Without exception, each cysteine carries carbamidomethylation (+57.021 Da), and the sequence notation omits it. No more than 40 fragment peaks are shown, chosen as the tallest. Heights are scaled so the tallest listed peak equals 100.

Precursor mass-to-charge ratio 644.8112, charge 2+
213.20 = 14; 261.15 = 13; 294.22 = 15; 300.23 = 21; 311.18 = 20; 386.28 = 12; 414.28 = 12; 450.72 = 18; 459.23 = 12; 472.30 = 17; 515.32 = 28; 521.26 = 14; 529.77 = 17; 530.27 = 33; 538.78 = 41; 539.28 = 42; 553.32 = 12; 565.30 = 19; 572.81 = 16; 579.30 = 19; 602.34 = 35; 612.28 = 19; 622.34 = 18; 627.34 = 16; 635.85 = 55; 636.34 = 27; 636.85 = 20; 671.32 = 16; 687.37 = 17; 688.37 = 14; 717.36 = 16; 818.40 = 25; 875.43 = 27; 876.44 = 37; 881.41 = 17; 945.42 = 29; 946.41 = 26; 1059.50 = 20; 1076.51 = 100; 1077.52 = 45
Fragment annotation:
- 515.32: y_4
- 602.34: y_5 +S
- 717.36: y_6 +D
- 818.40: y_7 +T
- 875.43: y_8 +G
- 1076.51: y_10 +SN
- 538.78: y_10++
- 213.20: b_2 +LV
- 300.23: b_3 +S
- 414.28: b_4 +N
- 687.37: b_7 +GTD
- 1059.50: y_10-NH3
- 386.28: a_4
- 529.77: b_10++ or y_10-H2O++
- 579.30: b_11++ or y_11-H2O++
- 635.85: precursor-H2O++
- 1077.52: y_10 iso1
Putative peptide: LVSNGTDSHM(+15.99)VL
ID confidence: near certain, 99%
PTMs: oxidation on M10
Monoisotopic mass: 1287.6129 Da
Precursor mass error: -3.9 ppm
Intensity explained: 52%
Source protein: Serine hydroxymethyltransferase, cytosolic (SHM2, P37291)
Protein positions: 340-351
Organism: Saccharomyces cerevisiae

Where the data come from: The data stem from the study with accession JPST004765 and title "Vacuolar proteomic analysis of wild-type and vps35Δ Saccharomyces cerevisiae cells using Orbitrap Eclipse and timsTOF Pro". Taxonomy: Saccharomyces cerevisiae. Recorded for this sample: strain: BY4741; material: isolated vacuoles; genotype: wild type; time: stationary phase. The digesting enzyme was trypsin. Fragment masses are of low resolution, good to about 0.5 m/z.